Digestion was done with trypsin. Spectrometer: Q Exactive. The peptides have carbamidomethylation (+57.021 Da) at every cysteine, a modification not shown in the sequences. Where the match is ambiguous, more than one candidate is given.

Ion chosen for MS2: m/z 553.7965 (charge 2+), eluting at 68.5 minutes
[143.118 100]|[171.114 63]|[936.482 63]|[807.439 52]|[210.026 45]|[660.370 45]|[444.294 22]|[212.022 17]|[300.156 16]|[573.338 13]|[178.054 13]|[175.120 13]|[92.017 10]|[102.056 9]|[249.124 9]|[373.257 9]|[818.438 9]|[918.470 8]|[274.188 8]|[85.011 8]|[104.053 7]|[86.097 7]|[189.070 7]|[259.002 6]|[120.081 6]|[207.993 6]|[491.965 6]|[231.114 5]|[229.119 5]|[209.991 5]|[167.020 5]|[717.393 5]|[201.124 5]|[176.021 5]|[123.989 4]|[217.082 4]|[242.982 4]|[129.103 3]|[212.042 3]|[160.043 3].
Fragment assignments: 143.118 [a2] | 171.114 [b2] | 936.482 [y8] | 807.439 [y7] | 660.370 [y6] | 444.294 [y4] | 300.156 [b3] | 573.338 [y5] | 175.120 [y1] | 102.056 [imm E] | 373.257 [y3] | 918.470 [y8-H2O] | 274.188 [y2] | 120.081 [imm F] | 229.119 [internal VE] | 201.124 [internal VE-CO] | 217.082 [internal SE]
Top candidate: AVEFSEAVVR (confidence 99%)
Matched intensity: 69%
Backbone bonds with an ion: 8 of 9
Observed mass: 1105.578 Da
Residues whose order the peaks leave open: A1-V2